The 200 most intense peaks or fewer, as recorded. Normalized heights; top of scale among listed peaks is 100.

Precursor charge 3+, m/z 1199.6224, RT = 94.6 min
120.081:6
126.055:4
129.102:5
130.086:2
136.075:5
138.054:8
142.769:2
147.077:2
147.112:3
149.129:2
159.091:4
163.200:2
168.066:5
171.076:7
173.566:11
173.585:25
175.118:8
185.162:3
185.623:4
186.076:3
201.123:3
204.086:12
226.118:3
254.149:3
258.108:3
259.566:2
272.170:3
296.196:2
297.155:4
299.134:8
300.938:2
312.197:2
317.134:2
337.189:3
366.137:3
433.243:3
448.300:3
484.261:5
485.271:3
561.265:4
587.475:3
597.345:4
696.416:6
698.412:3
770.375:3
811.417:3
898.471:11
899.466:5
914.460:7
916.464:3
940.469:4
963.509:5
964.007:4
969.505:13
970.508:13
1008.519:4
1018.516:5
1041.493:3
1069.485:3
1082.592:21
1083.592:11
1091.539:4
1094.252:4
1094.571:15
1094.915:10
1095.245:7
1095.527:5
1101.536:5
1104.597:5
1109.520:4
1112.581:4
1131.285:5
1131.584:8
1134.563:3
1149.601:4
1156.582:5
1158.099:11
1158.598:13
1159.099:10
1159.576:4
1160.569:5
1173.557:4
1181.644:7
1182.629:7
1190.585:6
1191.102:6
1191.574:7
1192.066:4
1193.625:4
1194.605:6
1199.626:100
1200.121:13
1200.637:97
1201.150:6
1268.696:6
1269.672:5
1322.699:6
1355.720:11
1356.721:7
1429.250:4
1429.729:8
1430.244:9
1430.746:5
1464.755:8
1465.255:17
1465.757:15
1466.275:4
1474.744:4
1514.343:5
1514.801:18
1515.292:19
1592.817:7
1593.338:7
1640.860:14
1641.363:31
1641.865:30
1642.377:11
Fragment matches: 175.118 y1 +R, 484.261 y4 +HAT, 597.345 y5 +I, 696.416 y6 +V, 898.471 y8 +SD, 969.505 y9 +A, 1082.592 y10 +L, 1181.644 y11 +V, 1268.696 y12 +S, 1355.720 y13 +S, 1158.099 y21^2, 1429.250 y26^2, 1464.755 y27^2 +A, 1640.860 y31^2, 1149.601 y21-NH3^2, 171.076 b2-H2O, 299.134 b3-H2O, 1156.582 b22-NH3^2, 1193.625 p-H2O^3, 1199.626 p^3, 254.149 internal PGV, 120.081 F immonium, 970.508 y9+i, 1083.592 y10+i, 1158.598 y21^2+i, 1159.099 y21^2+2i, 1356.721 y13+i, 1465.255 y27^2+i, 1465.757 y27^2+2i, 1641.363 y31^2+i, 1641.865 y31^2+2i, 1642.377 y31^2+3i
Candidates:
1) STQPGVVASQVLDLRDEEFAVSSVLASDVIHATR (confidence 90%)
Mods: none | Formula: C155H254N44O54 | Backbone bonds with an ion: 14 of 33 | Organism: Mus musculus | Precursor neutral mass: 3595.845 Da

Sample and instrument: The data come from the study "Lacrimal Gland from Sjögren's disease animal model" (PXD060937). Biological source: Mus musculus. The sample: material: lacrimal gland; strain: BALB/c; health: healthy control; time: 38 weeks of age; extract: urea lysate, S-Trap tryptic digest. Proteolysis was carried out with trypsin. MS instrument: Orbitrap Fusion ETD | fragmentation: HCD.